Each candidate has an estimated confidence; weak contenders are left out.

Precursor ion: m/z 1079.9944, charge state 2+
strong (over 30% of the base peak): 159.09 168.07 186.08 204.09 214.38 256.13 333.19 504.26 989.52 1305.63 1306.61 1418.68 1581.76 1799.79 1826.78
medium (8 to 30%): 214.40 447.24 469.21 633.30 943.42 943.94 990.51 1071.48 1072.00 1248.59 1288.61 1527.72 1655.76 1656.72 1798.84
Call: SSVSGC(+57.02)YLGGSDRVTEGNWK
Confidence: confident
Chemical formula: C90H139N27O33S | Error: -0.3 ppm | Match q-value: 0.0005 | Organism: Dreissena polymorpha | Observed mass: 2157.974 Da | Residues the ladder does not order: S1-V3, G5-C6, G10-D12, R13-T15, W19-K20
Annotation:
| m/z | ion |
|---|---|
| 1305.63 | y12+ |
| 256.13 | b3-H2O+ |
| 159.09 | immonium W |
| 504.26 | y4+ |
| 1418.68 | y13+ |
| 333.19 | y2+ |
| 1581.76 | y14+ |
| 1826.78 | b18+ |
| 989.52 | y8+ |
| 1655.76 | b16+ |
| 1798.84 | y16+ |
| 943.42 | y17++ |
| 1248.59 | y11+ |
| 1288.61 | y12-NH3+ |
| 633.30 | y5+ |
| 447.24 | y3+ |
| 1071.48 | precursor-NH3++ |

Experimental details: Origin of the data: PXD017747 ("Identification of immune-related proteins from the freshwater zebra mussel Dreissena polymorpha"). The sample originates from Dreissena polymorpha. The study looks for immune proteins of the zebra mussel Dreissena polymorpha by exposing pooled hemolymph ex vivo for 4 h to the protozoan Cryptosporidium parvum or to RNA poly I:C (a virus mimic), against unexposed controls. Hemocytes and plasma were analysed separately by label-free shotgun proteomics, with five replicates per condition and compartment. The protease here was trypsin. Instrument = Q Exactive HF.